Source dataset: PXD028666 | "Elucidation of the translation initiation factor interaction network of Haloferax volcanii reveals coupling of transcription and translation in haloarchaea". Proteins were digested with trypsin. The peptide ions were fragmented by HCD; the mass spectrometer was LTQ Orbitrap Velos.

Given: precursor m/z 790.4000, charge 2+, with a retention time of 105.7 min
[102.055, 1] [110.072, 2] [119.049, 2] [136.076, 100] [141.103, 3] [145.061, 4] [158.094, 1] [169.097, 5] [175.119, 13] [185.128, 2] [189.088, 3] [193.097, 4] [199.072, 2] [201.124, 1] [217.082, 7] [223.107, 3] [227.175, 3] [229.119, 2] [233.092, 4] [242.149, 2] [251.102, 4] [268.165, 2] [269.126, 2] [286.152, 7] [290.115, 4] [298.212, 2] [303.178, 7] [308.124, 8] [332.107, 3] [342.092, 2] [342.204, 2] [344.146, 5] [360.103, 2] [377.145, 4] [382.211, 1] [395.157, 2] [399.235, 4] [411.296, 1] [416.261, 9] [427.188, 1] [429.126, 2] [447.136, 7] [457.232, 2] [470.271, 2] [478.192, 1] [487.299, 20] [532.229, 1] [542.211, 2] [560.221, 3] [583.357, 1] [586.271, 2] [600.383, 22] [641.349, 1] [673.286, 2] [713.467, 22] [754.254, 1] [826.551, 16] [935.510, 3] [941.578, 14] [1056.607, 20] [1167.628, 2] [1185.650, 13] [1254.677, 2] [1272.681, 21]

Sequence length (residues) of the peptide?
Number of residues: 14.

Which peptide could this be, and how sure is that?
1) SGYSEDDLLLALQR (0.99)

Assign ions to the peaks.
175.119 is y1+ | 303.178 is y2+ | 416.261 is y3+ | 487.299 is y4+ | 600.383 is y5+ | 713.467 is y6+ | 826.551 is y7+ | 941.578 is y8+ | 1056.607 is y9+ | 1185.650 is y10+ | 1272.681 is y11+ | 145.061 is b2+ | 308.124 is b3+ | 395.157 is b4+ | 754.254 is b7+ | 158.094 is y1-NH3+ | 286.152 is y2-NH3+ | 399.235 is y3-NH3+ | 470.271 is y4-NH3+ | 583.357 is y5-NH3+ | 1167.628 is y10-H2O+ | 1254.677 is y11-H2O+ | 290.115 is b3-H2O+ | 377.145 is b4-H2O+ | 185.128 is internal LA | 189.088 is internal SE-CO | 199.072 is internal SE-H2O | 201.124 is internal DL-CO | 217.082 is internal SE | 223.107 is internal YS-CO | 227.175 is internal LL | 229.119 is internal DL | 233.092 is internal YS-H2O | 242.149 is internal LQ | 251.102 is internal YS | 298.212 is internal LLA | 332.107 is internal SED | 342.092 is internal EDD-H2O | 342.204 is internal DLL | 344.146 is internal DDL | 360.103 is internal EDD | 411.296 is internal LLLA | 447.136 is internal SEDD | 457.232 is internal DDLL | 102.055 is immonium E | 136.076 is immonium Y